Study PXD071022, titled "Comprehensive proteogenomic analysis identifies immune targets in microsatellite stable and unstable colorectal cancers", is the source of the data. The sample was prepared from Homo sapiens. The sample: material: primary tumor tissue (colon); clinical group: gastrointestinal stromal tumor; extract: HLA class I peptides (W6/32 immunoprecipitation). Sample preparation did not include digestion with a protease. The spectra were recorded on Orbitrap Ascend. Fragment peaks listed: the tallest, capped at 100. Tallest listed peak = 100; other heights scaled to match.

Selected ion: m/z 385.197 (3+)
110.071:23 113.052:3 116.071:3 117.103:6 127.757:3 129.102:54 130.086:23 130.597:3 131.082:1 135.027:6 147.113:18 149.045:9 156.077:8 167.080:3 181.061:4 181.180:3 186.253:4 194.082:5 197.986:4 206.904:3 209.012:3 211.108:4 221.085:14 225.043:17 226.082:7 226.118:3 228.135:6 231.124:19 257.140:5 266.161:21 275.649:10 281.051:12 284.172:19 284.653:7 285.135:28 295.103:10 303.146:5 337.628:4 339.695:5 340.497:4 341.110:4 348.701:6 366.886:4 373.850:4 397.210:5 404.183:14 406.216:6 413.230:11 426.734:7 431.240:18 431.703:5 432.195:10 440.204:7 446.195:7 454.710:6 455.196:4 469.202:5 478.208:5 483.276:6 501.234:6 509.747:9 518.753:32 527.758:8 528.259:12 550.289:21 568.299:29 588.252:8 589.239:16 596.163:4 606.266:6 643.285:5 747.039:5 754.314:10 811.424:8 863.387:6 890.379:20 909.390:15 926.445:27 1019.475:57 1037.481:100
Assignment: VQDDKHFHK - 0.99
PTMs: none
Chemical formula: C51H76N16O15
Calculated mass: 1152.5676 Da
Precursor neutral mass: 1152.569 Da
Order not fixed by the main ion series: none
Peak annotations:
y8-NH3 1037.481
y1-H2O 129.102
y8-H2O 2+ 518.753
y4 568.299
b5-NH3 2+ 285.135
y7 926.445
immonium H 110.071
y1-NH3 130.086
y4-H2O 550.289
y2-H2O 266.161
y2 284.172
y3 431.240
y1 147.113
internal DKHF 528.259
y3-H2O 413.230
y8 2+ 527.758
y6 811.424
y4 2+ 284.653
b2 228.135
y6 2+ 406.216
y5 2+ 348.701
y6-H2O 2+ 397.210
b2-NH3 211.108